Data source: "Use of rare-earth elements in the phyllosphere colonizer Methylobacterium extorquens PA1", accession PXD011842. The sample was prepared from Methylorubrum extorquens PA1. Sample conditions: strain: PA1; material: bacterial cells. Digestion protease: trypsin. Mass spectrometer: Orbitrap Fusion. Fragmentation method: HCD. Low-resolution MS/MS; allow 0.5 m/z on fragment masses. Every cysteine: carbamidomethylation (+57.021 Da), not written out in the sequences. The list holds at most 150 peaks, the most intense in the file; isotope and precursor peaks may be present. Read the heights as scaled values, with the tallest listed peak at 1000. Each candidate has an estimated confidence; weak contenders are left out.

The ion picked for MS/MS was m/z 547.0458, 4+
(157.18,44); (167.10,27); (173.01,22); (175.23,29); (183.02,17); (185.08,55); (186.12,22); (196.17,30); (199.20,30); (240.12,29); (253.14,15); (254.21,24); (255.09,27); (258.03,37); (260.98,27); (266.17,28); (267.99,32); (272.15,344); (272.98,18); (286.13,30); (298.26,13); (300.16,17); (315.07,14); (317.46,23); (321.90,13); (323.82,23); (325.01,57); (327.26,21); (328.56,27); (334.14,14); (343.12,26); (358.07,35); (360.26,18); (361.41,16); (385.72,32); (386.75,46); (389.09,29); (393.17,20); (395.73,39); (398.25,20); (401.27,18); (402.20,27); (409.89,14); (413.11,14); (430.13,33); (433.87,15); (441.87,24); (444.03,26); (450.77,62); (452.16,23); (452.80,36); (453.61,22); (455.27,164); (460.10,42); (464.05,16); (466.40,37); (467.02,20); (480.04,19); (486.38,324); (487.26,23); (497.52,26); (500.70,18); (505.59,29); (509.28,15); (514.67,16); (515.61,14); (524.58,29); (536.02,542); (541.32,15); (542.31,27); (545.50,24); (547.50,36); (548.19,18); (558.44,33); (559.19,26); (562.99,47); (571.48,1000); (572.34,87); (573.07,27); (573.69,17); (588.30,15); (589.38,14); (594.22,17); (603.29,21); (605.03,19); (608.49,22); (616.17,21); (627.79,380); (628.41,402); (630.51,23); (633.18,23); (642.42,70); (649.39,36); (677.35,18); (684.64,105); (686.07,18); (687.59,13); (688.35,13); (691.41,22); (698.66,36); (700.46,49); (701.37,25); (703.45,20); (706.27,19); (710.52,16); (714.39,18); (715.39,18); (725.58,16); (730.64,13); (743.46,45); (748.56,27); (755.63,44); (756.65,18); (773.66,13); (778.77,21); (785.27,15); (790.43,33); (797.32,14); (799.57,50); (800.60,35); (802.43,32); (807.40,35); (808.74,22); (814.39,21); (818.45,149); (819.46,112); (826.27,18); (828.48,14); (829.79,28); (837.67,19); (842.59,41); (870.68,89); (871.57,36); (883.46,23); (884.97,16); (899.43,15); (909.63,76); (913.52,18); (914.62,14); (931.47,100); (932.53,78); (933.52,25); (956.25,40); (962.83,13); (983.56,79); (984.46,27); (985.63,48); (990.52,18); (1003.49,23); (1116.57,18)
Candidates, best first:
  MKEIGMGALLAVAQGSAREPR - 99%
Modified residues: none; Elemental formula: C92H161N29O28S2; Theoretical neutral mass: 2184.1507 Da; Mass error: +1.5 ppm; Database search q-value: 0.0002; Protein's organism: Methylorubrum extorquens; Neutral mass: 2184.154 Da
Ion assignments: 175.23: y1 | 272.15: y2 | 486.38: y9(2+) | 536.02: y10(2+) | 571.48: y11(2+) | 627.79: y12(2+) | 628.41: y5 | 684.64: y13(2+) | 818.45: b8 | 931.47: b9